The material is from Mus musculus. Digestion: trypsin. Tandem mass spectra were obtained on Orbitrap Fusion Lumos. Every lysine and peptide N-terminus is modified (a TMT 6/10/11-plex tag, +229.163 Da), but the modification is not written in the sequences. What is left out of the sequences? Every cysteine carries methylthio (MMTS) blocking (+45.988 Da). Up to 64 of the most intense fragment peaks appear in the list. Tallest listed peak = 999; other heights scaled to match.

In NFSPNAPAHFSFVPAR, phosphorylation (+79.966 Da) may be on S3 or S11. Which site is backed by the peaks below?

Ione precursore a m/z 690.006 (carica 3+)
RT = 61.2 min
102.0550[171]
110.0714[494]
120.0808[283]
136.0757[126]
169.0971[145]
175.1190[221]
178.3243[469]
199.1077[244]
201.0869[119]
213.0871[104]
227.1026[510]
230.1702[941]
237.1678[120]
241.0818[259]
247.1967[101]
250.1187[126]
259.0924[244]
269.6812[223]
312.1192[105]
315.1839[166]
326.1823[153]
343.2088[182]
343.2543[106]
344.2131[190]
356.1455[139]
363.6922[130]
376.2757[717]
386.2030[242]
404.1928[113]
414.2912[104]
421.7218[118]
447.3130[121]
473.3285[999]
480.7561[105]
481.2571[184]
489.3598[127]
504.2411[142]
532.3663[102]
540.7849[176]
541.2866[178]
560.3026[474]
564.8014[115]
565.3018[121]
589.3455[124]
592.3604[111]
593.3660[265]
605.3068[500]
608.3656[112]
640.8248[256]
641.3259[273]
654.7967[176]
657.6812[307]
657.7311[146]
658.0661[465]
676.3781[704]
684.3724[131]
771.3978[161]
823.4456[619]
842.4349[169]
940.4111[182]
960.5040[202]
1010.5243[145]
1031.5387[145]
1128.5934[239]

The modification sits at S3, so the peptide is NFS(ph)PNAPAHFSFVPAR. Fits S3, not S11: y6 at 676.3781, y7 at 823.4456 and y10 at 1128.5934.

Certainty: very strong, 99%
Fragment assignments: 110.0714 is H immonium; 120.0808 is F immonium; 175.1190 is y1; 230.1702 is cleaved tag; 326.1823 is y3-NH3; 343.2088 is y3; 344.2131 is b1; 480.7561 is y8^2; 560.3026 is b3-H3PO4; 564.8014 is y10^2; 565.3018 is y10^2+i; 589.3455 is y5; 676.3781 is y6; 771.3978 is b5-H3PO4; 823.4456 is y7; 842.4349 is b6-H3PO4; 940.4111 is b6; 960.5040 is y8; 1010.5243 is b8-H3PO4; 1031.5387 is y9; 1128.5934 is y10